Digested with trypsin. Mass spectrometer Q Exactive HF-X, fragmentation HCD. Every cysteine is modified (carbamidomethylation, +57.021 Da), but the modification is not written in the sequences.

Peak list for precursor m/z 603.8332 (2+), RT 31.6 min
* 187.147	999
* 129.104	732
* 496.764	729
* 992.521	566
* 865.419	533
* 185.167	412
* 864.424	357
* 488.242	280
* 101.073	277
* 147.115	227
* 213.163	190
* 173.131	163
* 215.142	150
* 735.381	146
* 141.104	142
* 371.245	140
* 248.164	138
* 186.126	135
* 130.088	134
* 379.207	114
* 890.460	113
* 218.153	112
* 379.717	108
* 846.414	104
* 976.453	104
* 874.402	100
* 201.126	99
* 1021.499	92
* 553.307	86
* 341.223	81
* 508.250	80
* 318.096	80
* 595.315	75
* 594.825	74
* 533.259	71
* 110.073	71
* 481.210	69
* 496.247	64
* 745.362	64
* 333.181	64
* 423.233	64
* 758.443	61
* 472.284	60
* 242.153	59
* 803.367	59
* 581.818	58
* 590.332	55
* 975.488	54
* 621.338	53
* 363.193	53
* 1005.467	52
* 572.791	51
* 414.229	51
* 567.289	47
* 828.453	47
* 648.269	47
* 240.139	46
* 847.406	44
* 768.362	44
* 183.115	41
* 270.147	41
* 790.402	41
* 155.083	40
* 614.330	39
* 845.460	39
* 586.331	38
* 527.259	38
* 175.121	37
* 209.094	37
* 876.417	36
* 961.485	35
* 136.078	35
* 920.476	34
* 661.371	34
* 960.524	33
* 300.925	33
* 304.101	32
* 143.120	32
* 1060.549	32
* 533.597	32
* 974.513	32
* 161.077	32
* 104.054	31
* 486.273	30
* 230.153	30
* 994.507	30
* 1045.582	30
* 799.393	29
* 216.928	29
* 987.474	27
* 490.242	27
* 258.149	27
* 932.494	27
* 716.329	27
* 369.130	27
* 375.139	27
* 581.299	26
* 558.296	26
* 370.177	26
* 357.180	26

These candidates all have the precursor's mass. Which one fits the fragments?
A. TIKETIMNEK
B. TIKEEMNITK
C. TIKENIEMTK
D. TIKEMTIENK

Option: C; peptide: TIKENIEMTK. Looking at matched b and y ions, we get 9 for A, 11 for B, 14 for C and 9 for D.

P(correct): 99%
Fragment assignments: M immonium = 104.05, y1-H2O = 129.10, y1-NH3 = 130.09, y1 = 147.12, a2 = 187.15, b2 = 215.14, y2-H2O = 230.15, internal-KE-H2O = 240.14, y2 = 248.16, internal-KE = 258.15, internal-ENI = 357.18, y3 = 379.21, b4 = 472.28, y4-H2O = 490.24, y8++ = 496.76, y4 = 508.25, y9++ = 553.31, b5 = 586.33, parent-H2O++ = 594.83, parent-NH3++ = 595.32, y5 = 621.34, y6 = 735.38, b7 = 828.45, y7-H2O = 846.41, y7-NH3 = 847.41, y7 = 864.42, y8-H2O = 974.51, y8-NH3 = 975.49, y8 = 992.52, b9 = 1060.55
Apparently also in the isolation window: VIQPSNAYDAK/2 at m/z 603.32, with b2 = 213.16, y2 = 218.15, y3 = 333.18, b3 = 341.22, y4 = 496.25, y5 = 567.29, y7 = 768.36, y8 = 865.42